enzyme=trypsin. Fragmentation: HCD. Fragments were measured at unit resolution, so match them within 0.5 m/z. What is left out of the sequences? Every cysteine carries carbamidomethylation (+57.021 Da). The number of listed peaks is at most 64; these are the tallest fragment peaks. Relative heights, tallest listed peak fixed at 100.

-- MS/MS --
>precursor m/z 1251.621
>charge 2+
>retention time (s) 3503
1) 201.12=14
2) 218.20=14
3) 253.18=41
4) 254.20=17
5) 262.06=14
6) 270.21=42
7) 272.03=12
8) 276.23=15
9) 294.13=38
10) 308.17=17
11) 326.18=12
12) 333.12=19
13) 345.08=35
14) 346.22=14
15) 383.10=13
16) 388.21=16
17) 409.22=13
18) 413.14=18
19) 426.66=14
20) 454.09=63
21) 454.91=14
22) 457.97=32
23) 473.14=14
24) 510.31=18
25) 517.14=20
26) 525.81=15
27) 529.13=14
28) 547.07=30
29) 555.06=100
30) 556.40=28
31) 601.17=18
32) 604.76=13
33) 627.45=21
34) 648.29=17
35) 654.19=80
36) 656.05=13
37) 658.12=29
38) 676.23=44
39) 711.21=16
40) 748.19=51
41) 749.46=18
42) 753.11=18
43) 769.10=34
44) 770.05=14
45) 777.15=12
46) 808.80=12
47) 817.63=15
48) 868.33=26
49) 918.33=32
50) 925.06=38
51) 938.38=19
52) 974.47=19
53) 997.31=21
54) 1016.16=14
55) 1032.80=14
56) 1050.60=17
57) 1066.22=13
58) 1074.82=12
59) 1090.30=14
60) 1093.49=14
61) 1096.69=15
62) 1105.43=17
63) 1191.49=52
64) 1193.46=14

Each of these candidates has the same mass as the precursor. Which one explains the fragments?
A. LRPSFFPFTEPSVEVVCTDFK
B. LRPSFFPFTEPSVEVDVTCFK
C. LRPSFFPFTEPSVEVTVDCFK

B fits best. Looking at matched b and y ions, we get 15 for A, 17 for B and 14 for C.

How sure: near certain, 99%
Annotated peaks: b2-NH3 = 253.18, b2 = 270.21, y2 = 294.13, y3 or b4 = 454.09, y4 = 555.06, b5 = 601.17, y5 = 654.19, b6 = 748.19, y6 = 769.10, y6 isotope = 770.05, y7 = 868.33, b16++ = 925.06, b8-H2O or b17++ = 974.47, y8 = 997.31, b9 = 1093.49